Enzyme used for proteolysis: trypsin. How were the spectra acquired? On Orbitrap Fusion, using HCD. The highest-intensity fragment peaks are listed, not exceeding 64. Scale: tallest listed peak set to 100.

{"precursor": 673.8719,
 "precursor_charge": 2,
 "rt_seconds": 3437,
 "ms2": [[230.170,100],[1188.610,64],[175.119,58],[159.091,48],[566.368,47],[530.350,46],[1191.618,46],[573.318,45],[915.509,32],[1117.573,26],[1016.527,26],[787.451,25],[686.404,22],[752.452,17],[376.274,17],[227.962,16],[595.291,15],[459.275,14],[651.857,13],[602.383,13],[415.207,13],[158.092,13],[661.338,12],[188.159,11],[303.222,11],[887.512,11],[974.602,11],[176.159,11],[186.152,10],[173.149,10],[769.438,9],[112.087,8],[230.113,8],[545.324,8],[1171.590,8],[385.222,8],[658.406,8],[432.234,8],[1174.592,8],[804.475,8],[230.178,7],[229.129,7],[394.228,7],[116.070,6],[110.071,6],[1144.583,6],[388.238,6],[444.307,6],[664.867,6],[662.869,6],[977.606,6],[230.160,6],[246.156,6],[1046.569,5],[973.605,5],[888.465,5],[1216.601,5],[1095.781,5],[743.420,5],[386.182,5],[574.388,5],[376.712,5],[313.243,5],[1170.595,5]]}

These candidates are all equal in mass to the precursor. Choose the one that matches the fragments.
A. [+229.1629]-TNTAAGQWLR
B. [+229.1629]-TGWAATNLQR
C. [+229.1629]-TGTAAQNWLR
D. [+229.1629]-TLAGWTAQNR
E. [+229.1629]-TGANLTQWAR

E
Matched ions (b and y): 2 for A, 3 for B, 3 for C, 3 for D and 12 for E.

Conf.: 0.99
Ion assignments: intact tag at 230.170; y1 at 175.119; W immonium at 159.091; b4 at 573.318; b7 at 915.509; y9 at 1016.527; b6 at 787.451; b5 at 686.404; b3 at 459.275; y3-17 at 415.207; y1-17 at 158.092; y5 at 661.338; a1 at 303.222; a7 at 887.512; b6-18 at 769.438; R-17 immonium at 112.087; a4 at 545.324; a5 at 658.406; y3 at 432.234; y2-17 at 229.129; b2 at 388.238; parent-18^2 at 664.867; y2 at 246.156; y7 at 888.465; internal-QWA at 386.182